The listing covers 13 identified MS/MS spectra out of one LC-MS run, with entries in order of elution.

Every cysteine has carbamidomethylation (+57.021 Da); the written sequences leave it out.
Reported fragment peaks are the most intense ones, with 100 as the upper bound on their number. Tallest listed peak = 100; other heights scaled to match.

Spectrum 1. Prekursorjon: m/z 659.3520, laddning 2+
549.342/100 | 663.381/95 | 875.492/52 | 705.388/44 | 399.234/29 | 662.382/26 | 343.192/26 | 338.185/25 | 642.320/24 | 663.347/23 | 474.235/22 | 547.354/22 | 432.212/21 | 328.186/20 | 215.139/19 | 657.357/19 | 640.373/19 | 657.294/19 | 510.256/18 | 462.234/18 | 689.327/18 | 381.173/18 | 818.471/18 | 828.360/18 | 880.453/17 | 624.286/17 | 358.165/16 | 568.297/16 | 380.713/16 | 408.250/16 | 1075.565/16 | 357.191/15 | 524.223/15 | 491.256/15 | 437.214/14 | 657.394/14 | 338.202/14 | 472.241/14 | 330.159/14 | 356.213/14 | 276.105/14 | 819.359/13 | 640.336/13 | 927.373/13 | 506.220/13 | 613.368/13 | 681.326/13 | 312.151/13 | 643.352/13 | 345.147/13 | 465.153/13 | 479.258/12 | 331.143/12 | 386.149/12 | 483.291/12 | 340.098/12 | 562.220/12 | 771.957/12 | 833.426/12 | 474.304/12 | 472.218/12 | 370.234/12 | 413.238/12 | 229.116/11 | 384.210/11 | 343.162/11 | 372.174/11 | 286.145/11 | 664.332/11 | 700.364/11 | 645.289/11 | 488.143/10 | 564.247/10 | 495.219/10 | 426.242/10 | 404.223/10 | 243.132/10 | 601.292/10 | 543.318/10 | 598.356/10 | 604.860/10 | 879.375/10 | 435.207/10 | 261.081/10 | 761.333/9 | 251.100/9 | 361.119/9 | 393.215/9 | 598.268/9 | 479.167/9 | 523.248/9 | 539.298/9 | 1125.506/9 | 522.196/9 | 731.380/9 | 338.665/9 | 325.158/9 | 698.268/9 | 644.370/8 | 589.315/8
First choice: LEEAGLTISAASR [90%]
Calculated monoisotopic mass: 1316.6936 Da; Precursor error: -3.1 ppm; Residues the ladder does not order: L1-E2, T7-I8, A10-R13
Peaks accounted for: 875.492 y9 | 705.388 y7 | 474.235 y5-NH3 | 215.139 a2 | 818.471 y8 | 1075.565 y11 | 491.256 y5 | 372.174 b3 | 404.223 y4 | 243.132 b2

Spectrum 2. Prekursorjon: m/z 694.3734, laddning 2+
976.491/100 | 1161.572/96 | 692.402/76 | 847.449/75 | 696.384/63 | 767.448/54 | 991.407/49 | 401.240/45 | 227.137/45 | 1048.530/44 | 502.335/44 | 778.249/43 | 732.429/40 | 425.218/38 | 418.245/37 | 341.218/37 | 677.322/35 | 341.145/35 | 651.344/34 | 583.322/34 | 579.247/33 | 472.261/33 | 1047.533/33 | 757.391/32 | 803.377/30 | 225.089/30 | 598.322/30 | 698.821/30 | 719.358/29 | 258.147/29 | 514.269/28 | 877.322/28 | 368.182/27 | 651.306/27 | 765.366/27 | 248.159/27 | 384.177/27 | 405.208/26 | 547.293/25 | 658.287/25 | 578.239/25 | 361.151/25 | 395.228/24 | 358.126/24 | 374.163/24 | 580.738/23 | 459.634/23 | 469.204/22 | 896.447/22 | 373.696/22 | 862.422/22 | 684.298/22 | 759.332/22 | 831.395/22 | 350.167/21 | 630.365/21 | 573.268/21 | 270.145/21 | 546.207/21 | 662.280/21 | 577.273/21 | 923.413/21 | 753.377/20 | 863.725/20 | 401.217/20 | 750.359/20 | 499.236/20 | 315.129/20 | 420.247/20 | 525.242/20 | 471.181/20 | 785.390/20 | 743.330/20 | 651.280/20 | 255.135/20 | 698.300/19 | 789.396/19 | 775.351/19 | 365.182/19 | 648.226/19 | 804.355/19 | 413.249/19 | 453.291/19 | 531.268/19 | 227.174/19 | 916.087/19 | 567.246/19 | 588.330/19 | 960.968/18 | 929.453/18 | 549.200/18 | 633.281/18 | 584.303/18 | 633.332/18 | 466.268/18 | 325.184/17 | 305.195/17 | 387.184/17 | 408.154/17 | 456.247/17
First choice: LLNAEDTELITR [99%]
Calculated monoisotopic mass: 1386.7355 Da; Precursor error: -2.3 ppm; Residues the ladder does not order: T7-E8, L9-R12
Peaks accounted for: 976.491 y8 | 1161.572 y10 | 847.449 y7 | 502.335 y4 | 732.429 y6 | 341.218 b3 | 1047.533 y9 | 395.228 b4-NH3 | 227.174 b2

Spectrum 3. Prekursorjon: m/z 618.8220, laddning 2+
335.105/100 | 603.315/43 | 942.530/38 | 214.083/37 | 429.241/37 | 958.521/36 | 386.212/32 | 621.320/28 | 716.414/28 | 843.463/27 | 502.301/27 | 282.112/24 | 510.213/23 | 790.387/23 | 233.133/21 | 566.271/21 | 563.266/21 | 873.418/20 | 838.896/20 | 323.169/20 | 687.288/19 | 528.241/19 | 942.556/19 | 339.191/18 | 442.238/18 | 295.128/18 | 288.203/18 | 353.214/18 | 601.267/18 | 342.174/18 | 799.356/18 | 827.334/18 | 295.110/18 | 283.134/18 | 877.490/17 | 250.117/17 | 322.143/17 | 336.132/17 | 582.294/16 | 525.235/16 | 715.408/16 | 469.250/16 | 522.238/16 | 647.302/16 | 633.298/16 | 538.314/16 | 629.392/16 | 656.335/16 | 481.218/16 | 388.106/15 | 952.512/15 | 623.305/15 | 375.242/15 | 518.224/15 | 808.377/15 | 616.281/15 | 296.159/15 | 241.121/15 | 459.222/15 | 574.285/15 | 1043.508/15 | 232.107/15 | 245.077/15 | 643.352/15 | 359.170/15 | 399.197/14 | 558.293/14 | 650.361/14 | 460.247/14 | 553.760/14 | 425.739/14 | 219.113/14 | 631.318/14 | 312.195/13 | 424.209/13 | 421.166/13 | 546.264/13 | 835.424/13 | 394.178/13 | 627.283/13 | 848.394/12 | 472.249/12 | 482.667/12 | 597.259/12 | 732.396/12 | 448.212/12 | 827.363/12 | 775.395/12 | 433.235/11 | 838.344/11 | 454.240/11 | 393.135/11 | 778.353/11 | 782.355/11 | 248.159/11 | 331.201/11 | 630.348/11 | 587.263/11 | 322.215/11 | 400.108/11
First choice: FM[Oxidation]VQNVVDLR [90%]
Calculated monoisotopic mass: 1235.6332 Da; Precursor error: -3.1 ppm; Residues the ladder does not order: F1-M2, N5-V6, V7-D8, L9-R10
Peaks accounted for: 942.530 y8 | 843.463 y7 | 502.301 y4 | 288.203 y2 | 295.110 b2 | 715.408 y6 | 522.238 b4 | 394.178 b3

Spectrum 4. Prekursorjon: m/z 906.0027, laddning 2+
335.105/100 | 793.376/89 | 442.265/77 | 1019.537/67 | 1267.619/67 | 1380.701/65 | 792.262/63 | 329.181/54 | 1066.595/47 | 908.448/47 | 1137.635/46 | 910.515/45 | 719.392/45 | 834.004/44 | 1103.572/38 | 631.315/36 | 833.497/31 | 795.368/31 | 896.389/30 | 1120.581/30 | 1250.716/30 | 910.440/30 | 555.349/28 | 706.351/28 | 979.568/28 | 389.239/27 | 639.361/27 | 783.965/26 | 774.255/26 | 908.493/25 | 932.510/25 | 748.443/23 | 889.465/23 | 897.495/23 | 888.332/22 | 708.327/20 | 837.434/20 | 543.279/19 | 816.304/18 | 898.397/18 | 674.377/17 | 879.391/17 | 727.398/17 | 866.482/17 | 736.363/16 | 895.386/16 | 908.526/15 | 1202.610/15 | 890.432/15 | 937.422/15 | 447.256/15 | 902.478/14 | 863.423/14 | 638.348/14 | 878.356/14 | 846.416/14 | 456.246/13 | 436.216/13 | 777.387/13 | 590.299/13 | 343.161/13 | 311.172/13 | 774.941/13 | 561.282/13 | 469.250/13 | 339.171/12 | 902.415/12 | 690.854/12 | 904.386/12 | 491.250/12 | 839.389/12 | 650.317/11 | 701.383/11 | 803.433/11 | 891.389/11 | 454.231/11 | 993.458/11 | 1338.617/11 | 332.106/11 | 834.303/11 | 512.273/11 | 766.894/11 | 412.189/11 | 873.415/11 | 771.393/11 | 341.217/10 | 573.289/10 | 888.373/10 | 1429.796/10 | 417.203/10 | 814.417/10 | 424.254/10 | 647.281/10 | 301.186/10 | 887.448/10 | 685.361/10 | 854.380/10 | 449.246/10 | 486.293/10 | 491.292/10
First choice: LSSTTALASLNLAVQGHK [90%]
Calculated monoisotopic mass: 1809.9949 Da; Precursor error: -2.2 ppm; Residues the ladder does not order: L1-A6, N11-L12, A13-V14, Q15-K18
Peaks accounted for: 1066.595 y10 | 1137.635 y11 | 1250.716 y12 | 979.568 y9 | 639.361 y6 | 897.495 precursor-NH3++ | 543.279 b6-H2O | 674.377 b7 | 727.398 b8-H2O | 866.482 y8 | 561.282 b6 | 469.250 y4 | 814.417 b9-H2O

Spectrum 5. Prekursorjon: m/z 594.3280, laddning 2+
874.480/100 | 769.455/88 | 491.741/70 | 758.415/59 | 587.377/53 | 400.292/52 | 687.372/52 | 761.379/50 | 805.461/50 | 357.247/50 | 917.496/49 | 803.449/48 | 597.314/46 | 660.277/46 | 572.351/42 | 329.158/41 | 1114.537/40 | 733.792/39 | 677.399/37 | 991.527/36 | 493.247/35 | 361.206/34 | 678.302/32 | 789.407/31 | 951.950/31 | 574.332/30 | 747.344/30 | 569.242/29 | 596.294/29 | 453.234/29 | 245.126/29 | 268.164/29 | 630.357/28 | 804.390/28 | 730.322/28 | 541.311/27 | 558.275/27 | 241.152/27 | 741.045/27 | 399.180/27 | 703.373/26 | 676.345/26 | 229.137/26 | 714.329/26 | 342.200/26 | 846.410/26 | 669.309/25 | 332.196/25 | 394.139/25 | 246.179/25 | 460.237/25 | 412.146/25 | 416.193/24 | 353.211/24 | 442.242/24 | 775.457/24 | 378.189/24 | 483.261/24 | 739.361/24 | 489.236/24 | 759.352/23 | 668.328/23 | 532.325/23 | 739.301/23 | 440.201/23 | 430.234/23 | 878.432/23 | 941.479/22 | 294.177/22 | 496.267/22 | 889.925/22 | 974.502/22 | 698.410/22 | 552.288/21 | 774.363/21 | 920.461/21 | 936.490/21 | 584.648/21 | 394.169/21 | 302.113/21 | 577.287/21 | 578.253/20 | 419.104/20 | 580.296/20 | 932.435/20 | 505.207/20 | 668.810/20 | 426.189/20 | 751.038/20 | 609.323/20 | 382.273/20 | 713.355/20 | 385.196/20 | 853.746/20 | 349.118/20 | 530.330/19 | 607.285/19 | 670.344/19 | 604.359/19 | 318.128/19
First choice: EAIASELLDVK [90%]
Calculated monoisotopic mass: 1186.6445 Da; Precursor error: -2.6 ppm; Residues the ladder does not order: E1-I3, S5-E6, V10-K11
Peaks accounted for: 874.480 y8 | 587.377 y5 | 803.449 y7 | 361.206 y3 | 246.179 y2 | 698.410 y6-H2O

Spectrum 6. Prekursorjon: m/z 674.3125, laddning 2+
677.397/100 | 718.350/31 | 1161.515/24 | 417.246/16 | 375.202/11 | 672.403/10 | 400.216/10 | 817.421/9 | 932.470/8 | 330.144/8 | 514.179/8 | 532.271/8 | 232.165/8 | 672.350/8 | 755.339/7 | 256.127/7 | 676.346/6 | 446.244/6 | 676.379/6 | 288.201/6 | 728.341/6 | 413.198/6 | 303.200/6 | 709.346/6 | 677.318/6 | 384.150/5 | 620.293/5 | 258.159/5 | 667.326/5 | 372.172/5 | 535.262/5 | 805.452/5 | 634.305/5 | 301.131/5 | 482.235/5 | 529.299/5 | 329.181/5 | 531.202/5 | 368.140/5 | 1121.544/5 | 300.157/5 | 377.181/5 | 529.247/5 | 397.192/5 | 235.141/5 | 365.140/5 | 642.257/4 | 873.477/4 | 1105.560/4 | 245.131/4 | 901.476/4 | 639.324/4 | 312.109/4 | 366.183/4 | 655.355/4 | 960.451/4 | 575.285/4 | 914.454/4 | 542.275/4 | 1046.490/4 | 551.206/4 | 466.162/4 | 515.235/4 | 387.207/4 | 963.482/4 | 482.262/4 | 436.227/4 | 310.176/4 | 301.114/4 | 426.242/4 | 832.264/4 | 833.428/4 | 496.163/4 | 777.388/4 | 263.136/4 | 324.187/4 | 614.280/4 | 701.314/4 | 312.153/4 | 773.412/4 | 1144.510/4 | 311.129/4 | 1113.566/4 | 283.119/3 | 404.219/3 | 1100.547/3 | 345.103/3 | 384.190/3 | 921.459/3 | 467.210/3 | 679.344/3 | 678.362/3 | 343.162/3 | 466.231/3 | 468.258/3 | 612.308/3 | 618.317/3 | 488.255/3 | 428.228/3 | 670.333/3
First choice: SVDDNVWDEIR [99%]
Calculated monoisotopic mass: 1346.6103 Da; Precursor error: +0.1 ppm; Residues the ladder does not order: S1-V2, I10-R11
Peaks accounted for: 718.350 y5 | 1161.515 y9 | 417.246 y3 | 400.216 y3-NH3 | 817.421 y6 | 514.179 b5-NH3 | 532.271 y4 | 288.201 y2 | 531.202 b5 | 1046.490 y8 | 515.235 y8-NH3++ | 701.314 y5-NH3 | 345.103 internal-DDN | 466.231 y7++

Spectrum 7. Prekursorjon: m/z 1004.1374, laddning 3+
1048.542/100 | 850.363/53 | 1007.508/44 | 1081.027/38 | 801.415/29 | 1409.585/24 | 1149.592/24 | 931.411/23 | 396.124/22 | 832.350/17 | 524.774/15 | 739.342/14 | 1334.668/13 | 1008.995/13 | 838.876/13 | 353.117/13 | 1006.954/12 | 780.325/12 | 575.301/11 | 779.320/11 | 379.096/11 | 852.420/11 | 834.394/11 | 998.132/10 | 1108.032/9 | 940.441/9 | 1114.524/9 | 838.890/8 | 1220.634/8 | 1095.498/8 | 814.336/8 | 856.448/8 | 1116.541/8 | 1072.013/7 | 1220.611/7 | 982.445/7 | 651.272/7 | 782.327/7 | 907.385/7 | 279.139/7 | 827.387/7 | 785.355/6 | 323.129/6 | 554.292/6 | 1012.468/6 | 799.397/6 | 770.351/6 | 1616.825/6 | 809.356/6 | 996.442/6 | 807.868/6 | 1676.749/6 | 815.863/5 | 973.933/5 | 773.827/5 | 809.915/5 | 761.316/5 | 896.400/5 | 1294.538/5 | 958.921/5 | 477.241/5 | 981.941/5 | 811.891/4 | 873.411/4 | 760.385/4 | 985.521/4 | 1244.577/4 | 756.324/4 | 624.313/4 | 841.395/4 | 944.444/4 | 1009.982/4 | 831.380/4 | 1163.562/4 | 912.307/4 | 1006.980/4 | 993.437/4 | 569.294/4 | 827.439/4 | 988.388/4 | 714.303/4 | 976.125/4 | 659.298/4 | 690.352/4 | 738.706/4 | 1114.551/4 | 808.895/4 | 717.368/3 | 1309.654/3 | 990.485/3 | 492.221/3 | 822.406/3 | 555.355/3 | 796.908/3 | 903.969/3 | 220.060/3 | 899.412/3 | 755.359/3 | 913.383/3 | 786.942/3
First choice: M[Oxidation]VSTSEQAPSSSSNPGINATPVLDFSGGTR [90%]
Calculated monoisotopic mass: 3009.3986 Da; Precursor error: -2.7 ppm; Residues the ladder does not order: M1-E6, P9-N14, P15-I17, P21-V22, S26-R30
Peaks accounted for: 1048.542 y10 | 850.363 b8 | 1081.027 y22++ | 801.415 y16++ | 1409.585 b14 | 1149.592 y11 | 832.350 b8-H2O | 524.774 y10++ | 739.342 y7 | 1334.668 y13 | 575.301 y11++ | 779.320 b7 | 852.420 y8 | 998.132 precursor-H2O+++ | 1108.032 y23-NH3++ | 1220.634 y12 | 1116.541 y23++ | 1072.013 y22-H2O++ | 651.272 b6 | 554.292 internal-PGINAT | 1676.749 b17 | 761.316 b7-H2O | 477.241 y5 | 624.313 y6

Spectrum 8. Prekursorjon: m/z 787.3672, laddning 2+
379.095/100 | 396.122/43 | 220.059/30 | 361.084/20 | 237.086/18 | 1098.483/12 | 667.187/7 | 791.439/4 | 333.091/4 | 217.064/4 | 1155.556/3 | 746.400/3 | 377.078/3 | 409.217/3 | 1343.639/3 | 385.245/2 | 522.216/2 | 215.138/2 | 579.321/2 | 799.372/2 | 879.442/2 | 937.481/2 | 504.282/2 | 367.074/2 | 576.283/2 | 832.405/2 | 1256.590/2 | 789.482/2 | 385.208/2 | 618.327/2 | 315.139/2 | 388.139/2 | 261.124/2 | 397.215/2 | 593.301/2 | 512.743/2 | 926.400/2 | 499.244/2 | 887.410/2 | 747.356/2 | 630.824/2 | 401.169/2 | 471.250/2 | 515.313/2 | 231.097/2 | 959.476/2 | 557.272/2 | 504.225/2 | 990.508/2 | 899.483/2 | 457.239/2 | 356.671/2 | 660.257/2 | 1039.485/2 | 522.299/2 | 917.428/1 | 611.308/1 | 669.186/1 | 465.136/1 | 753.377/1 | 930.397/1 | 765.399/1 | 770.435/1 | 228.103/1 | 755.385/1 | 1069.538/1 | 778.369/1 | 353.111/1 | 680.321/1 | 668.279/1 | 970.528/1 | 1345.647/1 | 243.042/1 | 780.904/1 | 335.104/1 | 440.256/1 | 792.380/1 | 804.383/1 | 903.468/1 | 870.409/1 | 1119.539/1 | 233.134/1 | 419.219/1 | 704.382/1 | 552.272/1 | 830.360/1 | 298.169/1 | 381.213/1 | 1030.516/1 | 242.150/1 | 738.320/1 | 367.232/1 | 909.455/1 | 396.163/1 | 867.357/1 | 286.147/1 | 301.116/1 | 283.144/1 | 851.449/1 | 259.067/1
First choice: TESTFENWGLYAR [90%]
Calculated monoisotopic mass: 1572.7209 Da; Precursor error: -0.7 ppm; Residues the ladder does not order: T1-E2, F5-E6, Y11-R13
Peaks accounted for: 1155.556 y9 | 409.217 y3 | 1343.639 y11 | 579.321 y5 | 879.442 y7 | 1256.590 y10 | 401.169 b4-H2O | 231.097 b2 | 522.299 y4 | 765.399 y6 | 778.369 precursor-H2O++

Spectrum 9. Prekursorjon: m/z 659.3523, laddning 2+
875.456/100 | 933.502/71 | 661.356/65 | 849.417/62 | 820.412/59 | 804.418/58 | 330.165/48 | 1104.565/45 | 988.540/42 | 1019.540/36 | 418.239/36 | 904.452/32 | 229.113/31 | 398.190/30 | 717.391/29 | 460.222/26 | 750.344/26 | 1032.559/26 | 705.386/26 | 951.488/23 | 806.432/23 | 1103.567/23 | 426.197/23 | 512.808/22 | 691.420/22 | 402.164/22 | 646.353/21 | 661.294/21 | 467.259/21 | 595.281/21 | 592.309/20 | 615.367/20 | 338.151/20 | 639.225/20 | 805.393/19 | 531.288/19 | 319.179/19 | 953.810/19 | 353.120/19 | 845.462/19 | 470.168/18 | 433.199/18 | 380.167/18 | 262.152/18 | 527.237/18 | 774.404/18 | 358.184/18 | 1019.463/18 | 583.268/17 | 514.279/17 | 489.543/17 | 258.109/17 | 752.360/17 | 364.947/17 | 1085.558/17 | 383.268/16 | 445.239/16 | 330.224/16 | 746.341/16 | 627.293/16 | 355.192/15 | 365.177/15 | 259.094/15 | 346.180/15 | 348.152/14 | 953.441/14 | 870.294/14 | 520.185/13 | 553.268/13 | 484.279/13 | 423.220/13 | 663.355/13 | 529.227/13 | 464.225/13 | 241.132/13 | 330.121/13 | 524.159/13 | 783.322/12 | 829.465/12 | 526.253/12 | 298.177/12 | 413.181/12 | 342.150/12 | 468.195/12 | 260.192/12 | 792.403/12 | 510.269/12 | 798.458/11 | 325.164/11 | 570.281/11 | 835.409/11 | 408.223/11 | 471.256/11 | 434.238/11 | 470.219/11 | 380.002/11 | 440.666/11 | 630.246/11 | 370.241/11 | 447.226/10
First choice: TLDLASALDVGSR [99%]
Calculated monoisotopic mass: 1316.6936 Da; Precursor error: -2.7 ppm; Residues the ladder does not order: T1-L2, L8-D9, V10-G11, S12-R13
Peaks accounted for: 875.456 y9 | 804.418 y8 | 330.165 b3 | 988.540 y10 | 418.239 y4 | 717.391 y7 | 1103.567 y11 | 646.353 y6 | 262.152 y2 | 1085.558 y11-H2O

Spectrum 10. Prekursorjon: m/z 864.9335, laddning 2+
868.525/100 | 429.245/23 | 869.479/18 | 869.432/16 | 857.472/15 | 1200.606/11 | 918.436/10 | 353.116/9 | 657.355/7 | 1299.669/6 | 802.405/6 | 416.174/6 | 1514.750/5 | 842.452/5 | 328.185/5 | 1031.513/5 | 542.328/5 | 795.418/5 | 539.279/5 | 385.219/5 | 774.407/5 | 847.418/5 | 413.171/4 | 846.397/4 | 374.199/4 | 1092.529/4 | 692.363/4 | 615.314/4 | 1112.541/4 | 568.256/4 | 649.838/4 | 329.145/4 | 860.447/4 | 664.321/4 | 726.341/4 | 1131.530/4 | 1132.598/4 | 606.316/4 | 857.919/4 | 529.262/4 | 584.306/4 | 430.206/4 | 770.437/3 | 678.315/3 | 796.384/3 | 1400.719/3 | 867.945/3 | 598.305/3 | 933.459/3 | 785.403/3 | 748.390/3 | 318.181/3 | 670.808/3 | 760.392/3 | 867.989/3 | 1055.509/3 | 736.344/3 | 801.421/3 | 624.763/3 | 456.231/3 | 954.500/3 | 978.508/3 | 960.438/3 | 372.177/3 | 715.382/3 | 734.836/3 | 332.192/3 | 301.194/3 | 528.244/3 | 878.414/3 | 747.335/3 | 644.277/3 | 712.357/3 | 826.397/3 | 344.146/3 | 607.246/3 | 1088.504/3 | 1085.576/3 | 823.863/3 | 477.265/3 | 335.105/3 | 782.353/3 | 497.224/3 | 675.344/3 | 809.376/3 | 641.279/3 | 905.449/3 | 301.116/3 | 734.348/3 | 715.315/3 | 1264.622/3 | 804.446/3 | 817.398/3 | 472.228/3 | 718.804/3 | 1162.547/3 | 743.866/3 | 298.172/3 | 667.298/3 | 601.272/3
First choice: VNDSLDDLSLDIPNAK [99%]
Calculated monoisotopic mass: 1727.8578 Da; Precursor error: -3.1 ppm; Residues the ladder does not order: V1-D3, D7-L8, N14-K16
Peaks accounted for: 429.245 y4 | 857.472 y8 | 1200.606 y11 | 657.355 y6 | 416.174 b4 | 542.328 y5 | 329.145 b3 | 529.262 b5 | 770.437 y7 | 1400.719 y13 | 332.192 y3 | 644.277 b6 | 1085.576 y10 | 477.265 y9-NH3++

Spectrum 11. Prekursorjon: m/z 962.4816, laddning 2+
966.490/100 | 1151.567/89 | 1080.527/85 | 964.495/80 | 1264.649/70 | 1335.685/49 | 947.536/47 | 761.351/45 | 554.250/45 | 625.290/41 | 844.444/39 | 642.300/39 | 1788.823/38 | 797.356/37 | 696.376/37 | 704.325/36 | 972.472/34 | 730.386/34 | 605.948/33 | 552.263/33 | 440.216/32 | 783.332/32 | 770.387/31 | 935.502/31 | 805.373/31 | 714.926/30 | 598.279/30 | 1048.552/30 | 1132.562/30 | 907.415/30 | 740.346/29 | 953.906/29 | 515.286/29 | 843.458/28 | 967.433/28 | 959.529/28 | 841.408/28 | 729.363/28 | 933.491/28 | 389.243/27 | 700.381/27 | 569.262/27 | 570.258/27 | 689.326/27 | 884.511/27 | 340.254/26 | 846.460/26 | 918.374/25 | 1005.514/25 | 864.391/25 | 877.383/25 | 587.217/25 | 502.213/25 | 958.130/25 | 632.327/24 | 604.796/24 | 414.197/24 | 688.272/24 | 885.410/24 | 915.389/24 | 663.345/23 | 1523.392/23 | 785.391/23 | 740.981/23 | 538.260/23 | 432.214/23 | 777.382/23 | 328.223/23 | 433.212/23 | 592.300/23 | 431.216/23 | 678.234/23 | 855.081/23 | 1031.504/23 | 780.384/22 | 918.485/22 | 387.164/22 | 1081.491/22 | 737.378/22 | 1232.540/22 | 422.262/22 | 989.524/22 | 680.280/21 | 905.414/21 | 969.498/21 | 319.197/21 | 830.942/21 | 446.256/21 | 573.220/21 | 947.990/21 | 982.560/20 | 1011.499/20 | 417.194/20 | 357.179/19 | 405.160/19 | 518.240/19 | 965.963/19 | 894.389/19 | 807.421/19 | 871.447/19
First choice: SSLETAALANDLIATYDR [99%]
Calculated monoisotopic mass: 1922.9585 Da; Precursor error: -5.1 ppm; Residues the ladder does not order: S1-E4, D11-I13, T15-R18
Peaks accounted for: 966.490 y8 | 1151.567 y10 | 1080.527 y9 | 1264.649 y11 | 1335.685 y12 | 554.250 y4 | 625.290 y5 | 844.444 b9 | 642.300 b7-H2O | 414.197 internal-LAND | 417.194 b4 | 518.240 b5

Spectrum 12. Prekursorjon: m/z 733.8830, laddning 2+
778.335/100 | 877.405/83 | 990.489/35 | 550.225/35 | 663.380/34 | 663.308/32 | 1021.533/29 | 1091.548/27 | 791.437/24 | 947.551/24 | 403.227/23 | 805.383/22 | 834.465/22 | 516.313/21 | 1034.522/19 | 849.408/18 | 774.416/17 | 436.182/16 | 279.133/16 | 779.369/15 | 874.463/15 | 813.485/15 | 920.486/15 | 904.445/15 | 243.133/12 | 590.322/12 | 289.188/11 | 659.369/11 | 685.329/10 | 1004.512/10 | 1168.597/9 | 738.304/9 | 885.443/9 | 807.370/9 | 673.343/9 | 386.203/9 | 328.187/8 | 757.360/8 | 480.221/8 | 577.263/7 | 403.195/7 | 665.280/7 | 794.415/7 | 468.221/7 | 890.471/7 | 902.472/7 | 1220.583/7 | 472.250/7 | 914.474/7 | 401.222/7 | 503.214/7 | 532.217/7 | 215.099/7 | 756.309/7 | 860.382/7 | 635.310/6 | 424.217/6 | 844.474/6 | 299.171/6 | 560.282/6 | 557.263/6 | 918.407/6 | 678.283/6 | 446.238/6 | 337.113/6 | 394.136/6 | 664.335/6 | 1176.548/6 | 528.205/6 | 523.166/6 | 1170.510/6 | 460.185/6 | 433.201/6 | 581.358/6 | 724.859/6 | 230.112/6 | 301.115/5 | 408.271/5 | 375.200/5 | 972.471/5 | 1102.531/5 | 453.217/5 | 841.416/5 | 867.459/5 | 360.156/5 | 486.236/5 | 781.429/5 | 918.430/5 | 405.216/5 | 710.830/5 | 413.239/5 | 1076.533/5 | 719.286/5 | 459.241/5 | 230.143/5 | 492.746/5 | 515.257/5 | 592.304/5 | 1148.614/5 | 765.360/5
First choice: ALNFFNTLIEER [90%]
Calculated monoisotopic mass: 1465.7565 Da; Precursor error: -3.5 ppm; Residues the ladder does not order: A1-N3, N6-T7, E10-R12
Peaks accounted for: 1021.533 y8 | 874.463 y7 | 904.445 b8-NH3 | 659.369 y5 | 1004.512 y8-NH3 | 1168.597 y9 | 299.171 b3 | 446.238 b4 | 433.201 y3

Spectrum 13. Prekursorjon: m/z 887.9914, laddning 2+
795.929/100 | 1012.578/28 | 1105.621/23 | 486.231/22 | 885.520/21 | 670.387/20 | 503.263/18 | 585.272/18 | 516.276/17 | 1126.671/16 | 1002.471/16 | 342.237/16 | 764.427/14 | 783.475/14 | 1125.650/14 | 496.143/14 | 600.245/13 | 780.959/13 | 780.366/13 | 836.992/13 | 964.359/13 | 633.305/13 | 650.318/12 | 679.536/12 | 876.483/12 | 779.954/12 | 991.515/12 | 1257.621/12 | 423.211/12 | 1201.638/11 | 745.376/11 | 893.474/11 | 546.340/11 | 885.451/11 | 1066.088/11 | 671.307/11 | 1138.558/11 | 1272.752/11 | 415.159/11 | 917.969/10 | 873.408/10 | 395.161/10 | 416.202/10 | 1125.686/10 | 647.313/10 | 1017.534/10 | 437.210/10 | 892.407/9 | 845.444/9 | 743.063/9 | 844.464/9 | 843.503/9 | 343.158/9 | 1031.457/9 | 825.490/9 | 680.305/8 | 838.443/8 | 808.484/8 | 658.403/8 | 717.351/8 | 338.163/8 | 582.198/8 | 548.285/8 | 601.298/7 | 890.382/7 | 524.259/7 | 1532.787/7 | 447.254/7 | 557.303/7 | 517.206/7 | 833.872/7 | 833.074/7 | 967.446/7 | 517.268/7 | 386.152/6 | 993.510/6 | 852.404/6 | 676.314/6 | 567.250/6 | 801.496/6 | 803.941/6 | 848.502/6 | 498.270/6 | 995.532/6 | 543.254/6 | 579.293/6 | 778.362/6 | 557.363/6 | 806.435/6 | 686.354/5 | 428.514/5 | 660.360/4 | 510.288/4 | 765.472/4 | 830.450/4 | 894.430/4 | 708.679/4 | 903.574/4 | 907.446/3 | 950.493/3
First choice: VAAFNFLQTLLQQGPK [90%]
Calculated monoisotopic mass: 1773.9778 Da; Precursor error: -5.4 ppm; Residues the ladder does not order: V1-N5, Q8-T9, Q12-K16
Peaks accounted for: 1012.578 y9 | 1105.621 b10 | 486.231 b5-NH3 | 670.387 y6 | 503.263 b5 | 783.475 y7 | 1125.650 y10 | 633.305 b6-NH3 | 650.318 b6 | 1201.638 b11-NH3 | 1272.752 y11 | 557.303 y5

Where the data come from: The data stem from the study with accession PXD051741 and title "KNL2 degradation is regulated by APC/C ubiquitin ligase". The sample was obtained from Arabidopsis thaliana. Conditions of this sample: extract: IgG bead affinity purification, in-gel tryptic digest. Enzyme used for proteolysis: trypsin. Spectra were acquired on maXis.